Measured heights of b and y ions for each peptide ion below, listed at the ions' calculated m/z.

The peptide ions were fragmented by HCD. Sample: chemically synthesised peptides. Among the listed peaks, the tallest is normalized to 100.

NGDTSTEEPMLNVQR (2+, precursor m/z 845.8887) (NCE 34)
[172.072,19] = b_2
[175.119,17] = y_1
[287.099,16] = b_3
[303.178,5] = y_2
[388.146,10] = b_4
[402.246,8] = y_3
[429.237,2] = y_7++
[475.178,2] = b_5
[516.289,13] = y_4
[629.373,8] = y_5
[760.413,5] = y_6
[857.466,100] = y_7
[986.509,35] = y_8
[1115.551,23] = y_9
[1216.599,21] = y_10
[1303.631,25] = y_11
[1404.679,10] = y_12
[1519.706,2] = y_13

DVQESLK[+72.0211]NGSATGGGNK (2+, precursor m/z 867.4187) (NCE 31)
[147.113,13] = y_1
[215.103,49] = b_2
[261.156,14] = y_2
[318.177,8] = y_3
[343.161,47] = b_3
[346.172,1] = y_8++
[375.199,13] = y_4
[432.220,60] = y_5
[472.204,51] = b_4
[522.254,1] = b_9++
[531.762,4] = y_11++
[533.268,48] = y_6
[559.236,9] = b_5
[601.288,3] = b_11++
[604.305,23] = y_7
[651.812,2] = b_12++
[672.320,1] = b_6
[680.323,1] = b_13++
[691.337,31] = y_8
[737.344,1] = b_15++
[748.358,60] = y_9
[862.401,100] = y_10
[872.436,4] = b_7
[1043.500,2] = b_9
[1062.517,85] = y_11
[1175.601,33] = y_12
[1262.634,48] = y_13
[1391.676,18] = y_14
[1519.735,3] = y_15

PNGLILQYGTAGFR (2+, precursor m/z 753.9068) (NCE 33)
[175.119,15] = y_1
[212.103,27] = b_2
[269.124,57] = b_3
[322.187,2] = y_2
[379.209,4] = y_3
[382.208,49] = b_4
[450.246,3] = y_4
[495.293,16] = b_5
[551.294,4] = y_5
[608.315,27] = y_6
[608.377,3] = b_6
[771.378,41] = y_7
[899.437,51] = y_8
[1012.521,100] = y_9
[1125.605,57] = y_10
[1238.689,11] = y_11
[1295.711,27] = y_12
[1409.754,13] = y_13

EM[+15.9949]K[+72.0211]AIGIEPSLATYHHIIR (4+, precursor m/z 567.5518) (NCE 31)
[175.119,30] = y_1
[269.677,5] = y_4++
[280.161,17] = y_6+++
[288.203,14] = y_2
[331.165,2] = b_5++
[338.206,15] = y_5++
[359.676,6] = b_6++
[401.287,5] = y_3
[404.228,2] = y_10+++
[419.738,7] = y_6++
[436.579,100] = y_11+++
[470.262,9] = y_7++
[477.201,20] = b_3
[505.780,11] = y_8++
[538.346,24] = y_4
[548.238,11] = b_4
[562.322,29] = y_9++
[605.838,23] = y_10++
[629.323,8] = b_11++
[654.365,51] = y_11++
[661.323,25] = b_5
[664.842,3] = b_12++
[675.405,24] = y_5
[718.344,47] = b_6
[718.886,7] = y_12++
[831.428,10] = b_7
[838.468,10] = y_6
[865.427,3] = b_15++
[939.516,9] = y_7
[960.471,5] = b_8
[1010.553,18] = y_8
[1210.669,10] = y_10

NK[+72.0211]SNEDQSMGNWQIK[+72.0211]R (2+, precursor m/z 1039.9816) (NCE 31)
[175.119,30] = y_1
[315.166,100] = b_2
[375.235,40] = y_2
[402.198,18] = b_3
[488.319,29] = y_3
[516.241,6] = b_4
[616.378,35] = y_4
[645.284,20] = b_5
[660.330,3] = y_10++
[760.311,10] = b_6
[782.365,1] = y_12++
[802.457,22] = y_5
[888.369,3] = b_7
[916.500,13] = y_6
[973.521,55] = y_7
[975.401,5] = b_8
[982.960,4] = y_15++
[1104.562,22] = y_8
[1106.442,1] = b_9
[1163.463,1] = b_10
[1191.594,28] = y_9
[1277.506,1] = b_11
[1319.652,21] = y_10
[1434.679,22] = y_11
[1463.586,1] = b_12
[1563.722,8] = y_12
[1591.644,1] = b_13
[1677.765,12] = y_13
[1764.797,15] = y_14

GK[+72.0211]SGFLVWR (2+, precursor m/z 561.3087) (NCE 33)
[175.119,10] = y_1
[258.145,22] = b_2
[345.177,9] = b_3
[361.198,13] = y_2
[402.198,1] = b_4
[460.267,10] = y_3
[532.798,1] = y_8++
[573.351,10] = y_4
[662.351,1] = b_6
[720.419,7] = y_5
[777.441,27] = y_6
[864.473,100] = y_7

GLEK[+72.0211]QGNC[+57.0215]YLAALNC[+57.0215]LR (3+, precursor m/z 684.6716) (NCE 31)
[171.113,100] = b_2
[175.119,51] = y_1
[281.642,2] = y_4++
[288.203,9] = y_2
[300.155,4] = b_3
[400.201,8] = b_7++
[500.271,15] = b_4
[547.295,10] = y_9++
[562.277,3] = y_4
[628.330,12] = b_5
[745.869,4] = b_13++
[799.394,8] = b_7
[1253.613,1] = y_10

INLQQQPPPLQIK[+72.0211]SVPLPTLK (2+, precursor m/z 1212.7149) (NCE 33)
[147.113,5] = y_1
[228.134,48] = b_2
[260.197,6] = y_2
[341.218,22] = b_3
[361.245,3] = y_3
[458.297,48] = y_4
[469.277,14] = b_4
[571.381,1] = y_5
[597.336,14] = b_5
[668.434,67] = y_6
[725.394,12] = b_6
[753.469,3] = y_13++
[767.503,6] = y_7
[801.995,22] = y_14++
[822.447,3] = b_7
[850.521,36] = y_15++
[854.535,12] = y_8
[919.500,2] = b_8
[1032.596,35] = b_18++
[1054.651,16] = y_9
[1129.636,4] = b_10
[1167.735,8] = y_10
[1295.793,5] = y_11
[1505.930,15] = y_13
[1602.983,26] = y_14
[1700.036,100] = y_15

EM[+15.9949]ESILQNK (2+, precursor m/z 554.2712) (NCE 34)
[147.113,100] = y_1
[261.156,54] = y_2
[277.085,30] = b_2
[389.214,20] = y_3
[502.298,77] = y_4
[615.382,19] = y_5
[702.414,36] = y_6
[831.457,56] = y_7
[847.387,19] = b_7

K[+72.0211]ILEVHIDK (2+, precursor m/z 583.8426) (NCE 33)
[147.113,15] = y_1
[262.140,18] = y_2
[306.179,1] = y_5++
[314.207,29] = b_2
[375.224,11] = y_3
[396.734,1] = b_6++
[427.243,1] = y_7++
[427.292,10] = b_3
[510.790,1] = b_8++
[512.283,30] = y_4
[556.334,5] = b_4
[611.351,23] = y_5
[655.403,2] = b_5
[740.394,24] = y_6
[792.461,8] = b_6
[853.478,100] = y_7
[905.545,2] = b_7
[966.562,21] = y_8
[1020.572,2] = b_8

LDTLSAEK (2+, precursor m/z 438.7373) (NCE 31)
[147.113,38] = y_1
[229.118,57] = b_2
[276.155,21] = y_2
[324.682,5] = y_6++
[330.166,14] = b_3
[347.193,19] = y_3
[382.195,5] = y_7++
[434.225,68] = y_4
[547.309,25] = y_5
[648.356,100] = y_6
[763.383,93] = y_7